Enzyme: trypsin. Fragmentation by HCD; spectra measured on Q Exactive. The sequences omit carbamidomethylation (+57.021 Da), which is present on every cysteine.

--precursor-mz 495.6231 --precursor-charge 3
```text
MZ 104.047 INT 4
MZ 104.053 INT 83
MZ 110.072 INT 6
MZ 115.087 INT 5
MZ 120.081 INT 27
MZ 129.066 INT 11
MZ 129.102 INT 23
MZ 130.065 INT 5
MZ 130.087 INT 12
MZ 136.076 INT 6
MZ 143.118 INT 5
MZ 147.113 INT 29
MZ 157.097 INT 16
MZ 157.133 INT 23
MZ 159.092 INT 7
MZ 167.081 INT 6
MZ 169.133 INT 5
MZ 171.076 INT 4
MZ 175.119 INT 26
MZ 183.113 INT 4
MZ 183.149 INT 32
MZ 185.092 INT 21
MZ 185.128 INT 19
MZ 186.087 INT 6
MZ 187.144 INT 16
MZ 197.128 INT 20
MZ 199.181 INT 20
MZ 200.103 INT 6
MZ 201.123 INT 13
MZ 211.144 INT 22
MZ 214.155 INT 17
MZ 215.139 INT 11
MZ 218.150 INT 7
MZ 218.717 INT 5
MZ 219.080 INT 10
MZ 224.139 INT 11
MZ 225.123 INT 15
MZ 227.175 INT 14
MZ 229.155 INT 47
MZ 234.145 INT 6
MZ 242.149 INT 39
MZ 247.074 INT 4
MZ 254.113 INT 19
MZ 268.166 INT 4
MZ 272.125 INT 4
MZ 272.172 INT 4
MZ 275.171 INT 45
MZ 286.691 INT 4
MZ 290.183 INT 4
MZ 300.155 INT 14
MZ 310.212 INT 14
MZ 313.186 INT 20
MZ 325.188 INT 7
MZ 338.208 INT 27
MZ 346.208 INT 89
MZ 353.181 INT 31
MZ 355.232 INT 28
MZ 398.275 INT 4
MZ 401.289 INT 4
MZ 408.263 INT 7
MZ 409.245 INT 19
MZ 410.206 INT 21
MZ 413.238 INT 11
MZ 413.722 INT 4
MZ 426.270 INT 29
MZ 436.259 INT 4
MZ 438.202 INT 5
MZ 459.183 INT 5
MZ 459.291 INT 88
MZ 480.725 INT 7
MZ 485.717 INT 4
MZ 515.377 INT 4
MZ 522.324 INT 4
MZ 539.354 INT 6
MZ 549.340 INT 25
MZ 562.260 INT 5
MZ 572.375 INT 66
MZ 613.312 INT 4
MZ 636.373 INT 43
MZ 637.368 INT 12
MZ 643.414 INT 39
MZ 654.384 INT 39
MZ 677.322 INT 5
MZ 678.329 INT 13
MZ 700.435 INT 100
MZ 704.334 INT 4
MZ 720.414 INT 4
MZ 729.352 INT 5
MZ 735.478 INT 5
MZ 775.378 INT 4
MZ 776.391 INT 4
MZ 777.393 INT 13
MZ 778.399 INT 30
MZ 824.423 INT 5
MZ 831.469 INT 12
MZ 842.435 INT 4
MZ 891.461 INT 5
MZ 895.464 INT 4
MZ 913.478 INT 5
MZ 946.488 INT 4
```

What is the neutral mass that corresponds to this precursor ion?
1483.847 Da. Working: subtract the proton mass 1.00728 from the m/z, then multiply by 3.

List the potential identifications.
QLIALDMGALIAGAK - 99%

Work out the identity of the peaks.
y1 147.113; y2 218.150; y3 275.171; y4 346.208; y5 459.291; y6 572.375; y6²⁺ 286.691; y7 643.414; y8 700.435; y9 831.469; b2 242.149; b3 355.232; b4 426.270; b5 539.354; b6 654.384; b8 842.435; b9 913.478; y1-H2O 129.102; y1-NH3 130.087; y2-NH3 201.123; b2-H2O 224.139; b2-NH3 225.123; b3-NH3 338.208; b4-H2O 408.263; b4-NH3 409.245; b5-NH3 522.324; b6-H2O 636.373; b8-H2O 824.423; b9-H2O 895.464; a2 214.155; a4 398.275; int GA 129.066; int IA-CO 157.133; int IA 185.128; int LI-CO 199.181; int AGA 200.103; int DM-CO 219.080; int LI 227.175; int DM 247.074; int ALD 300.155; int IAGA 313.186; int IALD 413.238; immonium M 104.053

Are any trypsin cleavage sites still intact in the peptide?
No, none.

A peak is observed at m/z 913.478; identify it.
The annotation at m/z 913.478 is b9, which stands for the first 9 residues (QLIALDMGA), charge 1+.